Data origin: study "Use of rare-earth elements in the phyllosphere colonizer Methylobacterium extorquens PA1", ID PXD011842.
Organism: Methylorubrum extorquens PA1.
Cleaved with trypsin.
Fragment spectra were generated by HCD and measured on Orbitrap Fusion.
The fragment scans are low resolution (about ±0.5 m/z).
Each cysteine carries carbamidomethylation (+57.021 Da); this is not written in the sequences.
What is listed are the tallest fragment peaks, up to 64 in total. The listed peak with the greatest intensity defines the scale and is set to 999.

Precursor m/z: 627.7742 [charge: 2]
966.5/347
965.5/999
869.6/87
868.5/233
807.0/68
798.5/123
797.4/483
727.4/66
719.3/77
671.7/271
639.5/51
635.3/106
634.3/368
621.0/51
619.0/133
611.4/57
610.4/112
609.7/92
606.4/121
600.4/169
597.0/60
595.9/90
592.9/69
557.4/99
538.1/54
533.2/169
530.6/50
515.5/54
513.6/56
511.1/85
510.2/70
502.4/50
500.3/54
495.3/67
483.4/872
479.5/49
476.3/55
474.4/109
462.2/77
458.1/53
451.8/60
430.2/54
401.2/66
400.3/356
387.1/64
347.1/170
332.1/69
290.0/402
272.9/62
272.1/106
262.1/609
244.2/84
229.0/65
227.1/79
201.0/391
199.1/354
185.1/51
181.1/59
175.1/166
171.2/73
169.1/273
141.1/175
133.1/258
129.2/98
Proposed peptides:
  CEPAYTADTAR	near certain
Calculated mass: 1253.5347 Da | Mass error: -0.6 ppm | Bonds covered: 8 of 10 | Source protein: TatD family hydrolase (KEC54_23475, A0AAX3WCN9) | Species: Methylorubrum extorquens | Order not fixed by the main ion series: C1-E2, T9-A10
Fragment ions:
133.1: a1
175.1: y1
229.0: y2-NH3
262.1: a2
272.1: b2-H2O
290.0: b2
347.1: y3
387.1: b3
430.2: a4
458.1: b4
462.2: y4
474.4: y9-H2O²⁺
483.4: y9²⁺
533.2: y5
619.0: precursor-H2O²⁺
634.3: y6
635.3: y6 M+1
797.4: y7
798.5: y7 M+1
868.5: y8
869.6: y8 M+1
965.5: y9
966.5: y9 M+1